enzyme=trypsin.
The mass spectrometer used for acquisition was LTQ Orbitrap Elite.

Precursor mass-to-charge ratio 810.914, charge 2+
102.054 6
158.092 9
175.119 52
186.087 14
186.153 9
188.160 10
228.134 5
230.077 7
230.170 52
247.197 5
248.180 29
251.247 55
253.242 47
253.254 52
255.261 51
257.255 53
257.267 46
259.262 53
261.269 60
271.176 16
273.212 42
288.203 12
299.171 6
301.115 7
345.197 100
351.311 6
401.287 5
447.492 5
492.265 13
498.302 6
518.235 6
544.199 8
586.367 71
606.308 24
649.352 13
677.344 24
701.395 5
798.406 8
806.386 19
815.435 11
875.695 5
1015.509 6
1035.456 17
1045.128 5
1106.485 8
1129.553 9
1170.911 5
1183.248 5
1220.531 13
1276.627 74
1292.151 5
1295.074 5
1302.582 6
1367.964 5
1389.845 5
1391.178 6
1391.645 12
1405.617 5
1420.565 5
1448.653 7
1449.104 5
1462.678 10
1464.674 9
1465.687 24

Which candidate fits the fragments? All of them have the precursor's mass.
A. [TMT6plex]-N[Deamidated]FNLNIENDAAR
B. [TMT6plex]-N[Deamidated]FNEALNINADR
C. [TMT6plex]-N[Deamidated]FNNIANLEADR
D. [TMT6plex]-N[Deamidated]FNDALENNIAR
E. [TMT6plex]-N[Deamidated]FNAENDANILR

Answer: E

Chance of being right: 99%
Peak identities:
102.054 → imm. E
158.092 → y1-NH3
175.119 → y1
230.170 → tag ion
271.176 → y2-NH3
288.203 → y2
299.171 → internal ANI
301.115 → internal NDA
345.197 → b1
401.287 → y3
492.265 → b2
498.302 → y4-NH3
586.367 → y5
606.308 → b3
649.352 → a4
677.344 → b4
701.395 → y6
798.406 → y7-NH3
806.386 → b5
815.435 → y7
1015.509 → y9
1035.456 → b7
1106.485 → b8
1129.553 → y10
1220.531 → b9
1276.627 → y11